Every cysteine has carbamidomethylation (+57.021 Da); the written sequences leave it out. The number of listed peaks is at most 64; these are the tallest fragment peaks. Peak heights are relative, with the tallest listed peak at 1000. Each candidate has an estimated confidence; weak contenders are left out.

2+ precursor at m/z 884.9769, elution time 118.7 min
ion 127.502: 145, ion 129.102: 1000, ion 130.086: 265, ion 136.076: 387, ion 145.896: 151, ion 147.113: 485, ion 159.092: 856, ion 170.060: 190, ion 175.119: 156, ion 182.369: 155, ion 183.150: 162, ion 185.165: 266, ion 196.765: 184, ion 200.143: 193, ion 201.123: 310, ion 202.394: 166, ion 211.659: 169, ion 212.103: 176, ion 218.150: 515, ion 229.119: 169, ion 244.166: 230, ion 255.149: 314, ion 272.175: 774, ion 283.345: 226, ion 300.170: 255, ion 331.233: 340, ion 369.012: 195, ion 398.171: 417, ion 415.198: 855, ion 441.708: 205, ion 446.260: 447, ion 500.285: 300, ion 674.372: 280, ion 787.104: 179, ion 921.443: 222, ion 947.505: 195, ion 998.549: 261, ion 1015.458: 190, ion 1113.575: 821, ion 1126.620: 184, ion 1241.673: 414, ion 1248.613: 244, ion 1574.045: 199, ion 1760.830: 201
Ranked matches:
* WLDLKDNPLEVDLAK [0.99]
Elemental formula: C81H129N19O25 | Share of listed intensity explained: 59% | Backbone bonds with an ion: 10 of 14 | From protein: Leucine-rich repeat-containing protein 59 (lrrc59, A0A8P4G9U0) | Precursor neutral mass: 1767.939 Da
Identified fragments: 129.102 (y1-H2O); 130.086 (y1-NH3); 147.113 (y1); 159.092 (immonium W); 201.123 (y2-NH3); 212.103 (NP internal); 218.150 (y2); 229.119 (LD internal); 272.175 (a2); 300.170 (b2); 331.233 (y3); 415.198 (b3); 446.260 (y4); 674.372 (y6); 998.549 (y9); 1113.575 (y10); 1241.673 (y11)

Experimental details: The sample was taken from Dicentrarchus labrax. Enzyme: trypsin. What were the spectra measured on? Q Exactive.